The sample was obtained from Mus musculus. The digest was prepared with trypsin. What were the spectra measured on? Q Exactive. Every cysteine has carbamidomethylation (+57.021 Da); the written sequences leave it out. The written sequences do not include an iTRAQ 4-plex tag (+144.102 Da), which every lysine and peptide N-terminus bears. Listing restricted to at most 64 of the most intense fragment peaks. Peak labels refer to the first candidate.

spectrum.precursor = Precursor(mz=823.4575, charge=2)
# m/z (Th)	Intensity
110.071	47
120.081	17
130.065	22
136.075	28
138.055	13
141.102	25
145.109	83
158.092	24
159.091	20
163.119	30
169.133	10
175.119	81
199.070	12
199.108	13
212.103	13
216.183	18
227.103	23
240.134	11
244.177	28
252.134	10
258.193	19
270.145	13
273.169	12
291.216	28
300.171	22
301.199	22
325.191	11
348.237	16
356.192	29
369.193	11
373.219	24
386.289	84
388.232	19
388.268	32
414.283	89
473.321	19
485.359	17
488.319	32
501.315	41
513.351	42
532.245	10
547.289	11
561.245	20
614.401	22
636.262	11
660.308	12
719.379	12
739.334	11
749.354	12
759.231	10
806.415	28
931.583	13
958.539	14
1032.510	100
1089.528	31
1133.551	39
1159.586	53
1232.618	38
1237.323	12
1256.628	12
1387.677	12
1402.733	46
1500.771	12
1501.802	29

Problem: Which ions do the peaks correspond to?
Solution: [(175.12, "y1 +R"), (373.22, "y3 +PT"), (719.38, "y6 +FAQ"), (806.42, "y7 +S"), (1032.51, "y9 +PE"), (1133.55, "y10 +T"), (1232.62, "y11 +V"), (1402.73, "y13 +GL"), (244.18, "b1 +V"), (301.20, "b2 +G"), (414.28, "b3 +L"), (513.35, "b4 +V"), (614.40, "b5 +T"), (158.09, "y1-17"), (356.19, "y3-17"), (216.18, "a1"), (386.29, "a3"), (485.36, "a4"), (199.11, "internal TP"), (227.10, "internal PE"), (120.08, "Imm-F"), (145.11, "intact tag")]

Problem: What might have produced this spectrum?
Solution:
1. VGLVTPESFAQPTR (99%)

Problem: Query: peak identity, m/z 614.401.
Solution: The annotation at m/z 614.401 is b5, which stands for the first 5 residues (VGLVT), charge 1+.

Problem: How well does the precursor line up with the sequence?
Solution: Expected m/z 823.4551; deviation +2.9 ppm.

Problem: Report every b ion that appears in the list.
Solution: b1, b2, b3, b4 and b5.

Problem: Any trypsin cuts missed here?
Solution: None.